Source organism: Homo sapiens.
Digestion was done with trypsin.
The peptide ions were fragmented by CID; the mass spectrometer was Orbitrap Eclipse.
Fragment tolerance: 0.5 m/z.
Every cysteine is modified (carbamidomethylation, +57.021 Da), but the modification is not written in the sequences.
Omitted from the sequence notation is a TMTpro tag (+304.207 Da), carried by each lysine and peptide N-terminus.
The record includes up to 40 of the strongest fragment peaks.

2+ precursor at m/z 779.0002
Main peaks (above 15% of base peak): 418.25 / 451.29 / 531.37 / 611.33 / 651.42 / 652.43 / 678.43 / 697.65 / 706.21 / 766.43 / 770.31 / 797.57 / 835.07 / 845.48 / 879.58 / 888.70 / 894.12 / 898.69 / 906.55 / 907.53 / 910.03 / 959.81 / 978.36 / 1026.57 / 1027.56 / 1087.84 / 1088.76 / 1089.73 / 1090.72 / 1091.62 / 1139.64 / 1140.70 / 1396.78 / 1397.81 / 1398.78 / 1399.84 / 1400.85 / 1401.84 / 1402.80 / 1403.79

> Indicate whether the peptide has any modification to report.
No reportable modification.

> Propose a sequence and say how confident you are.
  LIFLDSIK, probability 99%

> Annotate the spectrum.
418.25 = b1 | 451.29 = y1 | 531.37 = b2 | 651.42 = y3 | 652.43 = y3 isotope | 678.43 = b3 | 766.43 = y4 | 879.58 = y5 | 906.55 = b5 | 907.53 = b5 isotope | 1026.57 = y6 | 1139.64 = y7

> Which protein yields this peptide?
A-kinase anchor protein 9 (AKAP9, Q99996), residues 803 to 810.

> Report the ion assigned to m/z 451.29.
m/z 451.29, ion y1, the last residue (K), charge 1+.

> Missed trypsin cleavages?
No site was missed.

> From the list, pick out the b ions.
b1, b2, b3 and b5.